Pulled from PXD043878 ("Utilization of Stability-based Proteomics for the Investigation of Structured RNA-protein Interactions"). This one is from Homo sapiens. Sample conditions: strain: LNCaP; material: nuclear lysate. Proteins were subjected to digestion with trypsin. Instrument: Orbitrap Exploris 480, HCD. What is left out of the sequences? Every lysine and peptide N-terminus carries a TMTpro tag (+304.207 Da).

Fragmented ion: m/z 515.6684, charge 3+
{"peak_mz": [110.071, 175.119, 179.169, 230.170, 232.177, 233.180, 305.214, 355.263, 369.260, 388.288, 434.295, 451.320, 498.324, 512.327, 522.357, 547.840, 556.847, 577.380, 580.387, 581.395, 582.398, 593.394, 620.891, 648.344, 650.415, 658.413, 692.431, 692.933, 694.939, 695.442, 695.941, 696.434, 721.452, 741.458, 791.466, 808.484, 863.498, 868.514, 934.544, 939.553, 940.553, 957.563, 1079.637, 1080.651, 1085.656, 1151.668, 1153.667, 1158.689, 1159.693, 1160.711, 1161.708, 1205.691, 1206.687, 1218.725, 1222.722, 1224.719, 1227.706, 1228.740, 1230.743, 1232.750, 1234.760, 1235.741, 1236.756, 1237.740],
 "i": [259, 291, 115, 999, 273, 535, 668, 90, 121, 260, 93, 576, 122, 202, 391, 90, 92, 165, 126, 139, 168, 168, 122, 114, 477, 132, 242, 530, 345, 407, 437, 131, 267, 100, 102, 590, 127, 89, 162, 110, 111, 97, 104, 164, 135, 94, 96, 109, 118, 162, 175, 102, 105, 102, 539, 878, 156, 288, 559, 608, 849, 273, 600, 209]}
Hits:
1) KSAGAAK: confident, 99%
Modifications: only the fixed ones; Formula: C50[13C]21H124N12[15N]6O18; Precursor mass error: -2.2 ppm; Intensity explained: 21%; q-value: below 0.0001; Source protein: Histone H1.4 (H1-4, P10412); Position in protein: 26-32; Order not fixed by the main ion series: none
Annotation: {"305.214": "intact tag", "369.260": "b1(2+)", "434.295": "y1-17", "451.320": "y1", "512.327": "b5(2+)", "522.357": "y2", "547.840": "b6(2+)", "593.394": "y3", "650.415": "y4", "721.452": "y5", "808.484": "y6"}